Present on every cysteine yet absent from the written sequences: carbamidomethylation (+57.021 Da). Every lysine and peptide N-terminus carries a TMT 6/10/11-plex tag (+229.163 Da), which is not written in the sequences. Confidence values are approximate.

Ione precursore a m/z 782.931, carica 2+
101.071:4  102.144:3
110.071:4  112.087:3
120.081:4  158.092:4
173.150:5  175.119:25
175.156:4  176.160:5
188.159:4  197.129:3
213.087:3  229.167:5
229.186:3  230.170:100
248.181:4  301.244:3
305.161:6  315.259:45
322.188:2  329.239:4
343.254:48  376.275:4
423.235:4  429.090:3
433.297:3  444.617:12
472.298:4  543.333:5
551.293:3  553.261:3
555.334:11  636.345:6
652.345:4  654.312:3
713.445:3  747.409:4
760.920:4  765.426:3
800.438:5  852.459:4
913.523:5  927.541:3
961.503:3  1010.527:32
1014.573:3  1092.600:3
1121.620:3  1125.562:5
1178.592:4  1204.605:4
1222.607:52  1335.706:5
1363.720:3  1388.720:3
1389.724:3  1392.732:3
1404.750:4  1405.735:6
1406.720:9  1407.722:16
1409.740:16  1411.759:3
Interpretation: LPDGTSLTQTFR (confidence 99%)
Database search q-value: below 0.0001
From protein: UBX domain-containing protein 1 (Ubxn1, Q499N6)
Position in protein: 220-231
Protein's organism: Rattus norvegicus
Precursor neutral mass: 1563.847 Da
Fragment matches: 101.07 [Q immonium], 112.09 [R-NH3 immonium], 120.08 [F immonium], 158.09 [y1-NH3], 175.12 [y1], 213.09 [PD internal], 230.17 [intact tag], 305.16 [y2-NH3], 315.26 [a1], 322.19 [y2], 343.25 [b1], 423.24 [y3], 551.29 [y4], 555.33 [b3], 652.35 [y5], 747.41 [y6-H2O], 765.43 [y6], 800.44 [b6], 852.46 [y7], 913.52 [b7], 1010.53 [y9], 1014.57 [b8], 1125.56 [y10], 1204.61 [y11-H2O], 1222.61 [y11]

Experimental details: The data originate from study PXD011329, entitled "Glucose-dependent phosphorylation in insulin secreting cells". This sample is of Rattus norvegicus origin. Recorded for this sample: strain: INS-1E; material: cell lysate; medium: Krebs-Ringer bicarbonate HEPES buffer; multiplexed conditions: high glucose 16.7 mM and low glucose 2.5 mM at 5, 30 and 60 min. Cleaved with trypsin. The data come from LTQ Orbitrap Elite.